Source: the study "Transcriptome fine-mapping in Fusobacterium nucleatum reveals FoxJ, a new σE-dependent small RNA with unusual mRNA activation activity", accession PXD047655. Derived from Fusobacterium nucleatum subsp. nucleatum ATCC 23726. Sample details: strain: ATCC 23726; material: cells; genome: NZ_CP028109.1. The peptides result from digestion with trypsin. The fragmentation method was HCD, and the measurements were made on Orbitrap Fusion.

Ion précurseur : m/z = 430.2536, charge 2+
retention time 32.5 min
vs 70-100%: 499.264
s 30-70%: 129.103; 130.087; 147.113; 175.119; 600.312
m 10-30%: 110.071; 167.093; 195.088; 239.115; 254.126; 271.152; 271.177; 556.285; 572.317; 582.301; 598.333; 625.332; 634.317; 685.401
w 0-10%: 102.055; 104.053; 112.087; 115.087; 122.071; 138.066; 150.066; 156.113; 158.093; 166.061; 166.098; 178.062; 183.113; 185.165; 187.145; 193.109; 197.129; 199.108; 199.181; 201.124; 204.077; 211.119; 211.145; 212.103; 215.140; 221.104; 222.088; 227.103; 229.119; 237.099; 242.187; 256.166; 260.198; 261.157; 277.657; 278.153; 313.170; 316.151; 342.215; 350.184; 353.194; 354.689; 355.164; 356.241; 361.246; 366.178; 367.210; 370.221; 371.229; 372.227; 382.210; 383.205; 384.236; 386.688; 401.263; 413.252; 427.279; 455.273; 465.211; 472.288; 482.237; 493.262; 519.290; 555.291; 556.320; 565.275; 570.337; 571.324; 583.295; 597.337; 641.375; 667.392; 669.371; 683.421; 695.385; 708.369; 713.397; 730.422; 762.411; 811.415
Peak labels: 147.113 y1, 260.198 y2, 361.246 y3, 271.152 b2, 384.236 b3, 499.264 b4, 600.312 b5, 713.397 b6, 129.103 y1-H2O, 130.087 y1-NH3, 242.187 y2-H2O, 254.126 b2-NH3, 367.210 b3-NH3, 482.237 b4-NH3, 582.301 b5-H2O, 695.385 b6-H2O, 356.241 a3, 572.317 a5, 685.401 a6, 187.145 internal TI-CO, 197.129 internal TI-H2O, 201.124 internal LD-CO, 215.140 internal TI, 229.119 internal LD, 112.087 imm R-NH3
Best match: NRLDTIK (confident)
Molecular formula: C36H66N12O12; Matched intensity: 55%; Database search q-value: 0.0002; Organism: Fusobacterium nucleatum; Neutral mass: 858.493 Da